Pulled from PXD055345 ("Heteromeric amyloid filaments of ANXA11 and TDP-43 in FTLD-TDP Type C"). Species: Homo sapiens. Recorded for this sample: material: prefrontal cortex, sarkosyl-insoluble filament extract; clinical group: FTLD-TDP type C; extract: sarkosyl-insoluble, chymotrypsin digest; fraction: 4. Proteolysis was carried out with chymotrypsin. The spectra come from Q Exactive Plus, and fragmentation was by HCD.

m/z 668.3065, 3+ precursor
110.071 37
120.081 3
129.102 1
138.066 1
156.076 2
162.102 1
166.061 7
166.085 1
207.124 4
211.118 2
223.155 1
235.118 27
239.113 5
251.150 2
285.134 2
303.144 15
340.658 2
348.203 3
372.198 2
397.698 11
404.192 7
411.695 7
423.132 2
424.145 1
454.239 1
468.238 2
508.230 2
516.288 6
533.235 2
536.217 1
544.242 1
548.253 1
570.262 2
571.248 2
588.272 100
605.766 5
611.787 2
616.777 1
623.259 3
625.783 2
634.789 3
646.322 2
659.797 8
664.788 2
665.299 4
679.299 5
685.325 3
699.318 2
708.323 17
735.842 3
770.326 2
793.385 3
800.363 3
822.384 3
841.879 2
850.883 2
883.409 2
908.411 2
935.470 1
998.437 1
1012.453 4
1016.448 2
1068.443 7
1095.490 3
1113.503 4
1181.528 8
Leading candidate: GSARTDPHLC(cam)DFLETHF, very strong
Formula: C87H127N25O28S
Theoretical neutral mass: 2001.9003 Da
Mass error: -1.3 ppm
Matched intensity: 84%
Bond coverage: 12 of 16
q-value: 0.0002
From protein: Ferritin light chain (FTL, P02792)
Location: 118-134
Species: Homo sapiens
Neutral mass: 2001.898 Da
Explained peaks:
588.272  b6
110.071  immonium H
235.118  int. PH
708.323  y11 2+
303.144  y2
1181.528  y9
659.797  y10 2+
404.192  y3
1068.443  y8
411.695  b8 2+
605.766  b11 2+
239.113  int. TH
679.299  b12 2+
207.124  int. PH-CO
800.363  b14 2+
1095.490  b10
822.384  b8
623.259  int. PHLC(cam)D
348.203  int. PHL
685.325  b7
793.385  y6
735.842  b13 2+
120.081  immonium F
533.235  y4
908.411  y7
211.118  int. TH-CO
770.326  int. PHLC(cam)DF
251.150  int. HL
570.262  b6-H2O
285.134  y2-H2O
841.879  b15-H2O 2+
699.318  y11-H2O 2+
646.322  y5
571.248  b6-NH3
508.230  int. PHLC(cam)
468.238  b9 2+
850.883  b15 2+
423.132  int. C(cam)DF
372.198  b4
548.253  b10 2+
935.470  b9
166.085  y1
536.217  int. LC(cam)DF
223.155  int. HL-CO